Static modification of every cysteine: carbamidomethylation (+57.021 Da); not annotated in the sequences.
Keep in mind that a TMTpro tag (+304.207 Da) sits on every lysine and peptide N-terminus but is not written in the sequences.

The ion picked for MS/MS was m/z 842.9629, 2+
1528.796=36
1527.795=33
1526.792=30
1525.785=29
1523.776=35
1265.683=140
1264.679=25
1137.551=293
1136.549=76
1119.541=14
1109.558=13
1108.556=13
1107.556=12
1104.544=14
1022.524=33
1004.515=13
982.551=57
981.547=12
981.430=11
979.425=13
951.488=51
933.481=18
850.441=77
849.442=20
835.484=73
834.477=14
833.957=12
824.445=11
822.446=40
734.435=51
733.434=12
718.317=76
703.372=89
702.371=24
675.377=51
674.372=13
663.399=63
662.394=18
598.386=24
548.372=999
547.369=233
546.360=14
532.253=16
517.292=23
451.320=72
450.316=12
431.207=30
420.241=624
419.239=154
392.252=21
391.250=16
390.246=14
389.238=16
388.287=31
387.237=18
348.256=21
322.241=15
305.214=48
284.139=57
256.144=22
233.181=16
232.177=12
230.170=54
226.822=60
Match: DPWFTADPK
Estimated probability: 99%
Close rivals: none
PTMs: only the fixed ones | Molecular formula: C67[13C]14H119N13[15N]4O21 | Monoisotopic mass: 1683.9118 Da | Precursor error: -0.3 ppm | Backbone bonds with an ion: 8 of 8 | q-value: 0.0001 | Protein's organism: Bdellovibrio bacteriovorus | Observed mass: 1683.911 Da
Ions assigned: int. PW-CO 256.144; int. PW 284.139; intact tag 305.214; b1 420.241; int. PWF 431.207; y1 451.320; b2 517.292; int. PWFT 532.253; y2 548.372; y3 663.399; a3 675.377; b3 703.372; int. PWFTAD 718.317; y4 734.435; a4 822.446; precursor-H2O 2+ 833.957; y5 835.484; b4 850.441; b5-H2O 933.481; b5 951.488; y6 982.551; b6-H2O 1004.515; b6 1022.524; a7 1109.558; b7-H2O 1119.541; b7 1137.551; y8 1265.683

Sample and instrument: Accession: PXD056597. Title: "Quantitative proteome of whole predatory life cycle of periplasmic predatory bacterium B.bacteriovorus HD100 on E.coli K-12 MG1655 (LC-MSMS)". The biological material was derived from Bdellovibrio bacteriovorus HD100. The study measures the proteome of the predatory bacterium Bdellovibrio bacteriovorus HD100 across its whole predatory life cycle on Escherichia coli K-12 MG1655 prey, sampling from 15 min to 7 h after mixing, plus attack-phase predator and prey-only controls. Each biological replicate (five in total) was TMTpro 18-plex labelled with a pooled reference, then fractionated at high pH before LC-MS/MS. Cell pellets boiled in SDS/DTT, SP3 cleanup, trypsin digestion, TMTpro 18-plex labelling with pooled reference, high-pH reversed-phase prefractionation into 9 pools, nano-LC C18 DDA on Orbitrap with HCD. Sample conditions: strain: HD100 and K-12 MG1655; material: cell pellet; genotype: wild type; medium: Ca/HEPES buffer. The enzyme used for digestion was trypsin. Measured on Orbitrap Fusion Lumos.